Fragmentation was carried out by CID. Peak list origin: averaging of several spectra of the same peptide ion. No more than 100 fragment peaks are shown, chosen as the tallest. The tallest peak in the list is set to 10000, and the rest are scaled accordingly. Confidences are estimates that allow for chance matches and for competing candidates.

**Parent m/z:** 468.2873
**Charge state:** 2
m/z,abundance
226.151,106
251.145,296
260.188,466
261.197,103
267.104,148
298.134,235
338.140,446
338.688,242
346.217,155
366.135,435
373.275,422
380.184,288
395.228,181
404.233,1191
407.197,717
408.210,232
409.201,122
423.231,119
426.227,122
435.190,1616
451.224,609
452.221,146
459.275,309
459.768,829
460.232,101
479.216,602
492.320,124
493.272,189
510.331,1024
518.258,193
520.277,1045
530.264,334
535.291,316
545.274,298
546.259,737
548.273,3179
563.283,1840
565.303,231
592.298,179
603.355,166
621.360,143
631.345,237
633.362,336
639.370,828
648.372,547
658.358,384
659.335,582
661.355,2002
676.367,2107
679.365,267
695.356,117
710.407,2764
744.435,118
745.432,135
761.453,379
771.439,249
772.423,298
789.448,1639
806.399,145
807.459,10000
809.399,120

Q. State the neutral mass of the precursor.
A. 934.560 Da, where the mass equals 2 times (m/z − 1.00728).

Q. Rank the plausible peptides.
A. KPAEHLLK (very strong)

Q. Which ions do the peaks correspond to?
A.
- y3, 373.275
- y4, 510.331
- y5, 639.370
- y6, 710.407
- y7, 807.459
- y7(2+), 404.233
- b2, 226.151
- b4, 426.227
- b5, 563.283
- b6, 676.367
- b6(2+), 338.688
- b7, 789.448
- b7(2+), 395.228
- y4-H2O, 492.320
- y5-H2O, 621.360
- b4-NH3, 409.201
- b5-H2O, 545.274
- b5-NH3, 546.259
- b6-H2O, 658.358
- b6-NH3, 659.335
- b7-H2O, 771.439
- b7-NH3, 772.423
- a5, 535.291
- a6, 648.372
- a7, 761.453
- prec-H2O(2+), 459.275
- prec-NH3(2+), 459.768
- internal-HL, 251.145
- internal-EH, 267.104
- internal-PAE, 298.134
- internal-AEH, 338.140
- internal-EHL, 380.184
- internal-PAEH, 435.190
- internal-AEHL, 451.224
- internal-EHLL, 493.272
- internal-PAEHL, 548.273
- internal-PAEHLL, 661.355
- internal-AEHL isotope, 452.221